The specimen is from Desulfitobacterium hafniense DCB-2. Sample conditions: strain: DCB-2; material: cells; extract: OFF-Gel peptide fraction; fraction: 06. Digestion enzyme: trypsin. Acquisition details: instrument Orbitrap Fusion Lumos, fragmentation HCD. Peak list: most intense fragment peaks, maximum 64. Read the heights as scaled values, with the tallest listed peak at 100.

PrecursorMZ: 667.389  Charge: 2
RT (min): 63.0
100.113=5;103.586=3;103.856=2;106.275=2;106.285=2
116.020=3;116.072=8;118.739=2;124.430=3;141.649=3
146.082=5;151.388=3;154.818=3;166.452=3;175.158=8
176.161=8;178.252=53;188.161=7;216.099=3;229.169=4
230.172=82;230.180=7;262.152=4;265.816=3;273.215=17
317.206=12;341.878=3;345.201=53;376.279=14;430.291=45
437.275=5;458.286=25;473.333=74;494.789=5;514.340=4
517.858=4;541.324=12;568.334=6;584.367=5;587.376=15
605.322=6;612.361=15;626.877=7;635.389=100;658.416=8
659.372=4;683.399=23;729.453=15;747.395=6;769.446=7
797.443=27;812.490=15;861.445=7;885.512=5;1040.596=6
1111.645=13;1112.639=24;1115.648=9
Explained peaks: intact tag 230.172, a1 317.206, b1 345.201, y1 376.279, a2 430.291, b2 458.286, y2 473.333, b3-CH4SO 541.324, y3 587.376, b3 605.322, b4-CH4SO 612.361, precursor-CH4SO++ 635.389, y4 658.416, b5-CH4SO 683.399, y5 729.453, b5 747.395, b6-CH4SO 797.443, y6-CH4SO 812.490, b6 861.445
Leading candidate: [TMT6plex]-DIM[Oxidation]AANPK[TMT6plex], 0.99
PTMs: a TMT 6/10/11-plex tag on the N-terminus, oxidation on M3 and a TMT 6/10/11-plex tag on K8
Calculated monoisotopic mass: 1332.7477 Da
Bonds covered: 7 of 7
Protein: Nitrite and sulphite reductase 4Fe-4S region (Dhaf_3024, B8FZY6)
Position in protein: 11-18
Species: Desulfitobacterium hafniense
Stretches of unproven order: none